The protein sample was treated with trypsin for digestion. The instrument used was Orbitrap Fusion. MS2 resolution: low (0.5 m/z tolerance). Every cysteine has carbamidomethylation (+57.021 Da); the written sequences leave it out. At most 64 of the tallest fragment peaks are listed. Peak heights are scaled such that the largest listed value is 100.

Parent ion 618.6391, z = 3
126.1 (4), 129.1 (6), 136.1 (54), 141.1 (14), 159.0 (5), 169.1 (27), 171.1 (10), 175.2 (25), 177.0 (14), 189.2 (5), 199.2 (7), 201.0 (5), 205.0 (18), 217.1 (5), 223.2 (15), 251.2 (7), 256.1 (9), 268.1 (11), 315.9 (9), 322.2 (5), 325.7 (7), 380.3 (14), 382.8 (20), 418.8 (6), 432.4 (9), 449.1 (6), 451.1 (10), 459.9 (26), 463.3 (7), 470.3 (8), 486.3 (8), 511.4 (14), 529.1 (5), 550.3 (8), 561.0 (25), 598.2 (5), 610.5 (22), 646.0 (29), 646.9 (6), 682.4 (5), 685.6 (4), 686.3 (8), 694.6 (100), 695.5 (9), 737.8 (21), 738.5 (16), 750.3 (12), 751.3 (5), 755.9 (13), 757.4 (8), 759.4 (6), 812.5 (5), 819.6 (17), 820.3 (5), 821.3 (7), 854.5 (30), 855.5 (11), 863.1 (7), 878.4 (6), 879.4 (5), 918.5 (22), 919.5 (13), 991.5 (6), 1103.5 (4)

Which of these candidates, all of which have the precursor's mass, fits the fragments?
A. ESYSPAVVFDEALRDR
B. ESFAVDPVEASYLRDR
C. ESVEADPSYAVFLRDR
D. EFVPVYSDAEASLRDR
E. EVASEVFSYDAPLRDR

Option A. b and y ions that find a matching peak: 14 for A, 5 for B, 6 for C, 4 for D and 3 for E.

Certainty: high, 99%
Assigned peaks:
175.2	y1
315.9	y5++
759.4	y6
511.4	y8++
561.0	y9++
610.5	y10++
646.0	y11++
694.6	y12++
737.8	y13++
819.6	y14++
863.1	y15++
217.1	b2
1103.5	y9-NH3
199.2	b2-H2O
449.1	b4-H2O
189.2	a2
380.3	b3 or y6++
136.1	imm(Y)